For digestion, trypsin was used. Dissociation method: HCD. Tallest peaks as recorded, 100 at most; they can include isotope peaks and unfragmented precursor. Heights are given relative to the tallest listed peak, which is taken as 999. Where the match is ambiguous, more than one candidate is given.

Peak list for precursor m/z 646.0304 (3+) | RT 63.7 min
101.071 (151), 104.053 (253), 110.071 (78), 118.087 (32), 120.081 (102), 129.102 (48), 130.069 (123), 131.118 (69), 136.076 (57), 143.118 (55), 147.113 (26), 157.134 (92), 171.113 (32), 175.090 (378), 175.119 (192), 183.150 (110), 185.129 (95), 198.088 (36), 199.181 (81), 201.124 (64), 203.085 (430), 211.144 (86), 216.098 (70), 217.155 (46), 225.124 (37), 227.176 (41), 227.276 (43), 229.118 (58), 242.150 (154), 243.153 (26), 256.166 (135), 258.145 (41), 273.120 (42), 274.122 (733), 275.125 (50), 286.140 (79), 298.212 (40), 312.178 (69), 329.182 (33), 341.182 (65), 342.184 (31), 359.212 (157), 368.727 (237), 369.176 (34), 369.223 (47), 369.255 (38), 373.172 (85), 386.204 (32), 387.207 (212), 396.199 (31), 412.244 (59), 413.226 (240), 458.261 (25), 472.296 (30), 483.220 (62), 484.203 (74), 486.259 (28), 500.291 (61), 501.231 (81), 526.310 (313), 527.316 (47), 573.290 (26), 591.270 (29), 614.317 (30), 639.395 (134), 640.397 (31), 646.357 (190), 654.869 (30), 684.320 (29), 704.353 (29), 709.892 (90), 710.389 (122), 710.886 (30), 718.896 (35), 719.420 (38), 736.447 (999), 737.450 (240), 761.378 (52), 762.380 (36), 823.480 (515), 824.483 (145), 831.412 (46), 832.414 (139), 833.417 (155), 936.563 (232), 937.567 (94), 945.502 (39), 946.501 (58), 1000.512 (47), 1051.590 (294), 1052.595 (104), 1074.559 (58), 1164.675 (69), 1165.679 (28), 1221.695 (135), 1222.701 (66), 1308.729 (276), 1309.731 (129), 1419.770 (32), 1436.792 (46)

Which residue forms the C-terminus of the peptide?
R, that is, arginine.

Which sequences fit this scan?
MAALIQSGLDLSPIITHR
Confidence: 99%
Alternative assignments: none in contention

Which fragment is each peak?
101.071: immonium Q, 104.053: immonium M, 110.071: immonium H, 143.118: int. GL-CO, 157.134: int. AL-CO, 171.113: int. GL, 175.090: a2, 175.119: y1, 183.150: int. PI-CO, 185.129: int. AL, 198.088: int. QS-H2O, 199.181: int. LI-CO, 201.124: int. LS, 203.085: b2, 211.144: int. PI, 216.098: int. QS, 227.176: int. LI, 229.118: int. LD, 242.150: int. IQ, 243.153: int. IQ 13C, 256.166: int. AAL, 258.145: int. SGL, 273.120: int. QSG, 274.122: b3, 275.125: b3 13C, 286.140: int. GLD, 298.212: int. ALI, 312.178: y2, 329.182: int. IQS, 359.212: a4, 368.727: y6(2+), 373.172: int. SGLD, 386.204: int. IQSG, 387.207: b4, 396.199: y3-NH3, 412.244: y7(2+), 413.226: y3, 472.296: a5, 500.291: b5, 526.310: y4, 527.316: y4 13C, 639.395: y5, 640.397: y5 13C, 654.869: y12(2+), 709.892: y13-H2O(2+), 710.389: y13-NH3(2+), 710.886: y13-NH3(2+) 13C, 718.896: y13(2+), 719.420: y6-NH3, 736.447: y6, 737.450: y6 13C, 823.480: y7, 824.483: y7 13C, 936.563: y8, 937.567: y8 13C, 1000.512: b10, 1051.590: y9, 1052.595: y9 13C, 1164.675: y10, 1165.679: y10 13C, 1221.695: y11, 1222.701: y11 13C, 1308.729: y12, 1309.731: y12 13C, 1419.770: y13-NH3, 1436.792: y13

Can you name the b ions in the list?
b2, b3, b4, b5 and b10.